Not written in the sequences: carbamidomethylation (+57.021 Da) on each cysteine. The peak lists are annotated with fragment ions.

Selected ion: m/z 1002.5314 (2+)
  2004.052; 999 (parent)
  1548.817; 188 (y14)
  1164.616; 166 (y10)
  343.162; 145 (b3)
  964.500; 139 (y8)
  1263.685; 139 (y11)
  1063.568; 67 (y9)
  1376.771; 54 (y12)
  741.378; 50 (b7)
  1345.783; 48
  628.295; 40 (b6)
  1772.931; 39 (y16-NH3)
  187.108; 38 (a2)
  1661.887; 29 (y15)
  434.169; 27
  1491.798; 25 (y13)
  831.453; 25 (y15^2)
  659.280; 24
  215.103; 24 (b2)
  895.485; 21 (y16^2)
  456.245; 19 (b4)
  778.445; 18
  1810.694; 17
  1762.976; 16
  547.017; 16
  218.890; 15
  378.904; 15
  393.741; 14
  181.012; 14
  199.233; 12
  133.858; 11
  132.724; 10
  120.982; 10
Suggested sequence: DVQIGDIVTVGECR(+10.01)PLSK(+8.01) [0.99]
PTMs: a heavy SILAC label on R14 and a heavy SILAC label on K18 | Theoretical neutral mass: 2003.0476 Da | Precursor error: +0.3 ppm | Backbone bonds with an ion: 9 of 17 | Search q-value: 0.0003 | Protein match: Small ribosomal subunit protein uS17 (RPS11, P62280) | Residues the ladder does not order: D1-V2, G11-K18

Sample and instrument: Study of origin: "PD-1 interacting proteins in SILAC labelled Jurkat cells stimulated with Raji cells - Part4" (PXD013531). Sampled organism(s): Homo sapiens. The sample: strain: Jurkat T cells with heavy-labelled Raji B cells; material: PD-1-OST affinity-purified complexes from cell lysate; extract: Strep-Tactin affinity purification. The peptides come from proteins digested with trypsin. The spectra were recorded on Orbitrap Fusion Lumos. The peak lists were processed by MaxQuant, which moves fragments of known charge to their 1+ m/z.